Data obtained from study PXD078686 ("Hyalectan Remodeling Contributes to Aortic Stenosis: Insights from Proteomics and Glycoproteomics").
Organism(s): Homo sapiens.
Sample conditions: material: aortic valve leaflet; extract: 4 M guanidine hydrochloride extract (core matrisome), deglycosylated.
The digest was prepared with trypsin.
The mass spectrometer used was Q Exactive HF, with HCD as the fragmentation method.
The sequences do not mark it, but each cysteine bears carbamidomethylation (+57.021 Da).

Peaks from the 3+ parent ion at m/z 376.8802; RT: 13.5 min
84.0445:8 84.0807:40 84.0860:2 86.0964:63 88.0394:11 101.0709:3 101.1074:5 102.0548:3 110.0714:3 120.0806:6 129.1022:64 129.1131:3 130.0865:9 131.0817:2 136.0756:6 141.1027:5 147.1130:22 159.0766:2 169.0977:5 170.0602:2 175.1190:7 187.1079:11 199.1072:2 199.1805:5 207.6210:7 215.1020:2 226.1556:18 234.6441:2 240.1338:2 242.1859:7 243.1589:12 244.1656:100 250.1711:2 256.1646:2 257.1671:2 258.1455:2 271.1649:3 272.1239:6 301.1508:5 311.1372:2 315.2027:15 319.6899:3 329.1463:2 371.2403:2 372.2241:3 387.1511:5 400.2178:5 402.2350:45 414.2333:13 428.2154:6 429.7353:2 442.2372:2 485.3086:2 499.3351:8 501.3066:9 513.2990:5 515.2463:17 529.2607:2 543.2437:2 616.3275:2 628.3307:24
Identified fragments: 84.08 = imm K-NH3, 86.10 = imm L/I, 88.04 = imm D, 101.11 = imm K, 129.10 = y1-H2O, 130.09 = y1-NH3, 131.08 = int(SA-CO), 141.10 = b3-H2O++, 147.11 = y1, 159.08 = int(SA), 169.10 = int(AP), 187.11 = int(VS), 199.11 = b4-NH3++, 207.62 = b4++, 215.10 = int(DV), 226.16 = y2-H2O, 240.13 = int(VSA-H2O), 242.19 = b2, 244.17 = y2, 258.15 = int(VSA), 272.12 = int(GDV), 301.15 = int(KGD), 315.20 = y3, 387.15 = int(GDVD), 400.22 = int(KGDV), 402.24 = y4, 414.23 = b4, 485.31 = a5, 501.31 = y5, 513.30 = b5, 616.33 = y6, 628.33 = b6
Likeliest peptide: IKGDVDVSAPK
How sure: confident
Mods: none | Chemical formula: C49H85N13O17 | Calculated monoisotopic mass: 1127.6186 Da | Matched intensity: 81% | Protein match: Neuroblast differentiation-associated protein AHNAK (AHNAK, Q09666) | Location: 2326-2336 | Neutral mass: 1127.619 Da